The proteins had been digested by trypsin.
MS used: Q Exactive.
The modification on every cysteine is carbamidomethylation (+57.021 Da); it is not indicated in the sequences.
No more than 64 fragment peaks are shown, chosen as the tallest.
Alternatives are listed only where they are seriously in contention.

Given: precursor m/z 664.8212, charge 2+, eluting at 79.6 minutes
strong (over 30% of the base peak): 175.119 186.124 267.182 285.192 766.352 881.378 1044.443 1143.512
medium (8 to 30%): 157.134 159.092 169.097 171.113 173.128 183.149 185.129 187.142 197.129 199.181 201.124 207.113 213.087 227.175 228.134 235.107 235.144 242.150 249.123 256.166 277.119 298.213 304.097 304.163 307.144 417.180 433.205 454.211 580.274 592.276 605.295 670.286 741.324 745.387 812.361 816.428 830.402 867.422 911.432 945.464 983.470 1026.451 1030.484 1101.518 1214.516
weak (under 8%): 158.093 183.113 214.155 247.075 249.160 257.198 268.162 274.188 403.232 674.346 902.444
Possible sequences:
* GKVYDWFEER - 99%
Modifications: none
Precursor error: +6.1 ppm
Cleavages seen: 8 of 9
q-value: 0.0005
Neutral mass: 1327.628 Da
Interpreted peaks: y1 = 175.119, y2 = 304.163, y3 = 433.205, y4 = 580.274, y5 = 766.352, y6 = 881.378, y7 = 1044.443, y8 = 1143.512, b2 = 186.124, b3 = 285.192, y1-NH3 = 158.093, b2-NH3 = 169.097, b3-H2O = 267.182, a3 = 257.198, internal FE-CO = 249.123, internal FE = 277.119, immonium W = 159.092